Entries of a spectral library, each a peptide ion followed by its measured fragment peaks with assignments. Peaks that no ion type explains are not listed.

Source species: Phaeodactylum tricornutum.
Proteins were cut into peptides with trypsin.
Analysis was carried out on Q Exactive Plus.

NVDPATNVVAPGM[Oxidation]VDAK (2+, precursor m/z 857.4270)
[129.102,337] = y1-H2O
[147.112,164] = y1
[186.123,446] = a2
[214.118,397] = b2
[270.144,116] = internal-PAT
[284.124,169] = internal-DPA
[329.147,237] = b3
[384.187,241] = internal-PATN
[483.252,205] = internal-PATNV
[598.280,203] = b6
[669.354,471] = y7-CH4SO
[733.352,999] = y7
[740.390,262] = y8-CH4SO
[804.390,521] = y8
[839.464,252] = y9-CH4SO
[903.456,448] = y9
[1116.567,153] = y11
[1217.620,121] = y12
[1321.706,117] = y14-CH4SO
Confidence in the match: very high

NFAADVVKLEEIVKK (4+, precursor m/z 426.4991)
[120.081,651] = immonium F
[129.102,999] = y1-H2O
[130.086,115] = y1-NH3
[147.113,168] = y1
[234.123,306] = a2
[245.092,27] = b2-NH3
[257.197,64] = y2-H2O
[258.106,59] = internal-AAD
[262.118,57] = b2
[275.207,192] = y2
[286.139,64] = internal-ADV
[372.177,89] = internal-LEE
[374.275,109] = y3
[429.763,21] = y7++
[471.243,22] = internal-EEIV
[487.361,27] = y4
[493.816,168] = y8++
[543.349,167] = y9++
[592.885,113] = y10++
[616.403,49] = y5
[650.396,188] = y11++
[712.428,89] = y13-H2O++
[745.447,105] = y6
[840.518,27] = y7-H2O
[858.530,245] = y7
[986.625,98] = y8
Confidence in the match: very high

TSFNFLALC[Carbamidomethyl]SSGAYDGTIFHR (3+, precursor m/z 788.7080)
[171.076,204] = b2-H2O
[175.118,999] = y1
[189.086,262] = b2
[312.177,231] = y2
[318.144,226] = b3-H2O
[409.185,222] = internal-FNF
[459.249,352] = y3
[730.399,874] = y6
[735.825,264] = y13++
[828.397,229] = y7-NH3
[845.424,589] = y7
[1008.485,687] = y8
[1079.529,225] = y9
[1136.547,528] = y10
[1223.573,461] = y11
[1310.612,563] = y12
[1470.641,330] = y13
Confidence in the match: very high

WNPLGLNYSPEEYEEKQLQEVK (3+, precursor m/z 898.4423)
[246.180,173] = y2
[268.165,294] = internal-PLG
[284.102,624] = b2-NH3
[285.155,116] = internal-GLN
[301.128,367] = b2
[356.144,101] = internal-PEE
[357.213,95] = y3-H2O
[375.223,80] = y3
[381.249,92] = internal-PLGL
[495.294,85] = internal-PLGLN
[503.281,266] = y4
[551.260,76] = b5-NH3
[616.367,116] = y5
[658.356,87] = internal-PLGLNY
[727.392,83] = y6-NH3
[744.424,148] = y6
[798.405,76] = y20+++
[824.906,301] = y13++
[868.422,259] = y14++
[872.524,115] = y7
[949.950,81] = y15++
[984.535,999] = y8-NH3
[1001.564,107] = y8
[1006.978,136] = y16++
[1083.511,82] = y18-NH3++
[1092.029,189] = y18++
[1113.582,160] = y9-NH3
[1130.610,108] = y9
[1148.563,80] = y19++
[1197.096,111] = y20++
[1293.665,151] = y10
[1422.718,73] = y11
[1648.804,451] = y13
[1735.837,151] = y14
Confidence in the match: very high